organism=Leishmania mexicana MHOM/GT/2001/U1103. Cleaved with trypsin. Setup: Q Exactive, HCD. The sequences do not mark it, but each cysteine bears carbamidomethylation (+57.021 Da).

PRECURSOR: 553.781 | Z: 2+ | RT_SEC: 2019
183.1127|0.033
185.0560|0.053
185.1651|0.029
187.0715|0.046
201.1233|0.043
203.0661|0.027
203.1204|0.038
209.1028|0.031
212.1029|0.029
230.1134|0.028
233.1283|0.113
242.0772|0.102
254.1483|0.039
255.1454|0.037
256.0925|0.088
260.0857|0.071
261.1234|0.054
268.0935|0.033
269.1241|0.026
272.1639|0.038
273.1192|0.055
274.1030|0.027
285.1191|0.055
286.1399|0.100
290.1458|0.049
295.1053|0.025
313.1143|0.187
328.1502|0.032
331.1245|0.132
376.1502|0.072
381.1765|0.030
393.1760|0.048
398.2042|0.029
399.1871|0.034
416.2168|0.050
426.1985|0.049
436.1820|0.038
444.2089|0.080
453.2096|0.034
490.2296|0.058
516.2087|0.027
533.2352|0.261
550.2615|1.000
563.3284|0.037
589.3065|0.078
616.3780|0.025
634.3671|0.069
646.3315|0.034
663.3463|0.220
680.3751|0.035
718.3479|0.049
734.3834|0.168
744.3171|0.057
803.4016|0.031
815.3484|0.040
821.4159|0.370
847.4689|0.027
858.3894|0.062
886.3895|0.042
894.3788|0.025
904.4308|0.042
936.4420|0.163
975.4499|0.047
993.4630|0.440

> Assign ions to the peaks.
DS-H2O internal: 185.0560
DS internal: 203.0661
PY-CO internal: 233.1283
GDS-H2O internal: 242.0772
DSA-H2O internal: 256.0925
GDS internal: 260.0857
PY internal: 261.1234
y2-NH3: 273.1192
DSA internal: 274.1030
b3: 286.1399
y2: 290.1458
GDSA internal: 331.1245
PYD internal: 376.1502
a5: 416.2168
b5-H2O: 426.1985
y3-NH3: 436.1820
b5: 444.2089
y3: 453.2096
y4-NH3: 533.2352
y4: 550.2615
y5: 663.3463
y6: 734.3834
y7-H2O: 803.4016
y7: 821.4159
y8: 936.4420
y9-H2O: 975.4499
y9: 993.4630

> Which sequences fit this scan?
IGDSAIPYDR
Certainty: 0.99
Lower-ranked matches: none close
Apparently also in the isolation window: RAEEEEAAHALFQR, 3+, precursor 552.94. Ions: y4 563.3284, y5 634.3671, b6 744.3171, b7 815.3484, b8 886.3895